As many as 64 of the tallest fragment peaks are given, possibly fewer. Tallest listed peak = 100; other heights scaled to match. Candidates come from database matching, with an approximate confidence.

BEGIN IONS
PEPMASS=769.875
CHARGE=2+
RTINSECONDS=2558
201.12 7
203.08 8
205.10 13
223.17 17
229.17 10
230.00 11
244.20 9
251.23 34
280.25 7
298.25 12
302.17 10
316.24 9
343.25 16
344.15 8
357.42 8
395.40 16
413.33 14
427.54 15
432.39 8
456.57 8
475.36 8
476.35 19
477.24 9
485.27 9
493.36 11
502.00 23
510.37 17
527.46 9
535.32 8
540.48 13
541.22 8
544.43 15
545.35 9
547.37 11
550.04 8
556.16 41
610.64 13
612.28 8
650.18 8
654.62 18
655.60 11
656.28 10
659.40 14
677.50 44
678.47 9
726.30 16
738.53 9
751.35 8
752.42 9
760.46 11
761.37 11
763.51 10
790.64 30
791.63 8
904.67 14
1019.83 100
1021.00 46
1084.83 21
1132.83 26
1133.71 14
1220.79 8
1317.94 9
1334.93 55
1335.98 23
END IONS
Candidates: {"HLPQSNLNDISDVS": "99%"}
PTMs: none
Elemental formula: C64H103N19O25
Intensity explained: 46%
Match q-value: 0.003
Precursor neutral mass: 1537.735 Da
Peptide ends: one end was not made by the enzyme
Order taken from the database: H1-L2, P3-Q4, S5-N6, V13-S14
What each peak is: y2 at 205.10, a2 at 223.17, b2 at 251.23, b4 at 476.35, b11++ at 610.64, b6 at 677.50, b6 M+1 at 678.47, b7 at 790.64, b7 M+1 at 791.63, b8 at 904.67, b9 at 1019.83, b9 M+1 at 1021.00, b10 at 1132.83, b10 M+1 at 1133.71, b12-NH3 at 1317.94, b12 at 1334.93, b12 M+1 at 1335.98

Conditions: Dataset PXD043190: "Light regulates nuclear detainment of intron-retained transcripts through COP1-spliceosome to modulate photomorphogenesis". Organism of origin: Arabidopsis thaliana. Experimental condition: genotype: DCS4 overexpression (Flag tag); treatment: immunoprecipitation bait DCS4 (Flag tag). Digestion protease: trypsin. MS/MS on Orbitrap Fusion, fragmentation by HCD. Fragment m/z values are accurate only to about 0.5.